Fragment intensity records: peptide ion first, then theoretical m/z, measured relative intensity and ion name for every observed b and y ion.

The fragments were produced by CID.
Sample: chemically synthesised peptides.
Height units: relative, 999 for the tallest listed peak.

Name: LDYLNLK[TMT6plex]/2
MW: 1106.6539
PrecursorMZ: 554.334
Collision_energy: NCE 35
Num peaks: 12
229.118 20 b2
376.276 999 y1
392.182 250 b3
440.279 150 y5 2+
489.360 390 y2
497.792 30 y6 2+
505.266 180 b4
603.403 779 y3
619.309 160 b5
716.487 240 y4
732.393 260 b6
879.550 40 y5

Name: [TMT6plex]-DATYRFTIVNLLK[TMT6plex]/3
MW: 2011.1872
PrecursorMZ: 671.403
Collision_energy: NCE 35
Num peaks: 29
345.197 120 b1
376.276 220 y1
408.281 50 y5 2+
416.234 20 b2
418.727 90 b5 2+
489.360 290 y2
517.282 50 b3
542.785 80 b7 2+
588.881 20 y8 2+
599.327 120 b8 2+
602.444 170 y3
648.861 300 b9 2+
666.932 10 y9 2+
680.345 40 b4
705.883 330 b10 2+
716.487 220 y4
748.464 110 y10 2+
762.425 280 b11 2+
798.987 80 y11 2+
815.555 110 y5
818.967 80 b12 2+
834.506 170 y12 2+
928.639 999 y6
1029.687 20 y7
1176.755 30 y8
1197.646 20 b8
1296.715 30 b9
1410.758 10 b10
1636.926 20 b12

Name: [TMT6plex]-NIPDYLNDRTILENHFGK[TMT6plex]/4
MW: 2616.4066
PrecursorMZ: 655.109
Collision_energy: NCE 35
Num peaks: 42
290.686 10 y3 2+
344.213 60 b1
359.216 90 y4 2+
376.276 170 y1
429.913 20 y9 3+
433.297 829 y2
457.297 90 b2
480.759 20 y6 2+
481.947 130 y10 3+
520.289 10 y11 3+
537.301 30 y7 2+
554.350 10 b3
558.304 20 y12 3+
580.366 799 y3
593.843 30 y8 2+
595.998 20 y13 3+
644.367 500 y9 2+
665.851 110 b9 2+
669.377 440 b4
680.023 470 b15 3+
688.695 30 y15 3+
716.375 50 b10 2+
717.424 50 y4
721.046 30 y16 3+
722.417 40 y10 2+
729.046 200 b16 3+
748.053 50 b17 3+
758.741 80 y17 3+
772.917 150 b11 2+
779.931 20 y11 2+
829.459 180 b12 2+
831.467 30 y5
832.440 50 b5
836.952 30 y12 2+
893.980 679 b13 2+
945.524 10 b6
951.002 999 b14 2+
960.510 10 y6
1019.531 100 b15 2+
1073.594 10 y7
1081.066 10 y16 2+
1174.594 50 b8

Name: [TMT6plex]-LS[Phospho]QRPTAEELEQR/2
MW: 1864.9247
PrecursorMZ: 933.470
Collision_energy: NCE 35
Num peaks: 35
303.178 529 y2
343.254 110 b1
432.220 100 y3
488.241 10 y8 2+
496.760 10 b6 2+
510.253 40 b2
532.279 20 b7 2+
536.767 40 y9 2+
545.304 440 y4
596.800 40 b8 2+
614.818 70 y10 2+
638.311 140 b3
661.321 40 b9 2+
674.347 569 y5
678.847 160 y11 2+
717.863 60 b10 2+
762.346 180 y12 2+
782.385 70 b11 2+
794.412 500 b4
803.389 220 y6
846.414 230 b12 2+
874.427 589 y7
891.465 130 b5
975.474 40 y8
992.513 10 b6
1063.550 60 b7
1072.527 999 y9
1192.593 290 b8
1228.628 170 y10
1321.635 280 b9
1356.687 190 y11
1434.719 50 b10
1523.685 80 y12
1563.762 370 b11
1691.820 210 b12

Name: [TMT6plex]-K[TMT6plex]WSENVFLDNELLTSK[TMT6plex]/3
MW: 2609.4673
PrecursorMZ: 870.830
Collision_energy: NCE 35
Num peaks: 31
376.276 110 y1
430.773 10 b3 2+
463.308 210 y2
495.295 50 b4 2+
552.316 250 b5 2+
564.355 509 y3
587.428 110 b1
601.850 230 b6 2+
675.385 270 b7 2+
677.440 490 y4
731.927 330 b8 2+
773.507 20 b2
789.440 849 b9 2+
790.524 470 y5
846.461 250 b10 2+
910.983 999 b11 2+
919.566 70 y6
967.525 929 b12 2+
989.582 30 b4
1024.067 659 b13 2+
1033.609 190 y7
1074.591 220 b14 2+
1103.625 30 b5
1118.107 60 b15 2+
1148.636 150 y8
1202.693 80 b6
1261.720 70 y9
1349.762 50 b7
1408.788 50 y10
1462.846 20 b8
1577.873 20 b9

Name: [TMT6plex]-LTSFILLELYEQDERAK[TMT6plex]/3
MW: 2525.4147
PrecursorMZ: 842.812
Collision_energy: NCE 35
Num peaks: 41
302.211 213 y3 2+
343.254 180 b1
366.732 770 y4 2+
376.276 311 y1
424.245 49 y5 2+
444.302 115 b2
447.313 262 y2
488.275 279 y6 2+
531.334 98 b3
552.796 65 y7 2+
603.414 65 y3
634.328 147 y8 2+
678.402 229 b4
690.870 360 y9 2+
732.457 197 y4
755.391 180 y10 2+
791.486 672 b5
811.933 459 y11 2+
847.484 65 y5
868.475 328 y12 2+
904.570 557 b6
925.017 360 y13 2+
975.542 115 y6
998.551 147 y14 2+
1017.655 180 b7
1040.562 328 b15 2+
1042.067 213 y15 2+
1076.080 229 b16 2+
1092.591 999 y16 2+
1104.585 164 y7
1146.697 360 b8
1259.781 147 b9
1267.648 180 y8
1380.732 131 y9
1422.845 49 b10
1509.775 98 y10
1551.887 98 b11
1622.859 49 y11
1735.943 49 y12
1794.973 197 b13
1924.015 65 b14

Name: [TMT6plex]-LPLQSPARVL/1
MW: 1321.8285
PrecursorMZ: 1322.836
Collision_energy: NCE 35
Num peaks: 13
440.307 20 b2
553.391 170 b3
555.361 180 y5
642.393 160 y6
681.450 539 b4
768.482 669 b5
770.452 100 y7
865.534 20 b6
883.536 40 y8
936.572 170 b7
980.589 420 y9
1092.673 999 b8
1191.741 679 b9

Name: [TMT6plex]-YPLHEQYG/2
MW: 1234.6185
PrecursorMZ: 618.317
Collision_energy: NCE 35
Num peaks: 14
239.103 30 y2
367.161 20 y3
370.718 80 b4 2+
393.234 50 b1
435.240 200 b5 2+
490.286 30 b2
496.204 10 y4
499.269 999 b6 2+
580.801 549 b7 2+
603.370 110 b3
633.263 30 y5
740.429 170 b4
843.400 40 y7
869.472 160 b5

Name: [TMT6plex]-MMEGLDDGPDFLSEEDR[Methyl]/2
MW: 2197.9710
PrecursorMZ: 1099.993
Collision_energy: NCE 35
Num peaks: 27
361.211 40 b1
433.204 20 y3
492.251 50 b2
562.247 10 y4
621.294 140 b3
649.279 40 y5
678.315 60 b4
762.363 20 y6
791.399 80 b5
906.426 410 b6
909.431 380 y7
1021.453 999 b7
1024.458 40 y8
1078.475 90 b8
1121.511 30 y9
1178.532 969 y10
1290.554 230 b10
1293.559 260 y11
1408.586 50 y12
1437.623 30 b11
1550.707 40 b12
1578.692 80 y14
1637.739 10 b13
1707.734 20 y15
1766.781 20 b14
1838.775 30 y16
1895.824 20 b15

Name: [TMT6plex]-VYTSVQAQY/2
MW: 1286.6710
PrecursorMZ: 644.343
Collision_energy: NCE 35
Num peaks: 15
310.140 311 y2
329.239 89 b1
381.177 555 y3
492.302 178 b2
509.235 378 y4
593.350 133 b3
608.304 111 y5
680.382 111 b4
695.336 44 y6
779.450 999 b5
796.384 44 y7
907.509 932 b6
959.447 44 y8
978.546 644 b7
1106.604 67 b8

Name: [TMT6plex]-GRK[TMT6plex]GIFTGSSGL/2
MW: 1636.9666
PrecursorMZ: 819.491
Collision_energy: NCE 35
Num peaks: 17
443.293 95 b2
521.257 48 y6
559.366 428 b6 2+
609.890 333 b7 2+
638.401 428 b8 2+
668.325 476 y7
676.398 95 y11 2+
681.917 523 b9 2+
725.433 714 b10 2+
753.943 999 b11 2+
800.551 143 b3
857.572 48 b4
970.656 190 b5
1117.725 190 b6
1195.688 143 y10
1275.794 48 b8
1351.790 48 y11

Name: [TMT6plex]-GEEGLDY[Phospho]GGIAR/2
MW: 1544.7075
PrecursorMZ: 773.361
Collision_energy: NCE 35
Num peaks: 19
246.156 20 y2
287.192 20 b1
359.240 20 y3
416.262 140 y4
473.283 40 y5
545.277 300 b3
565.748 20 y10 2+
602.298 60 b4
715.382 170 b5
716.313 879 y6
830.409 999 b6
831.340 160 y7
944.424 40 y8
1001.445 360 y9
1073.439 40 b7
1130.460 70 b8
1187.482 120 b9
1300.566 120 b10
1371.603 170 b11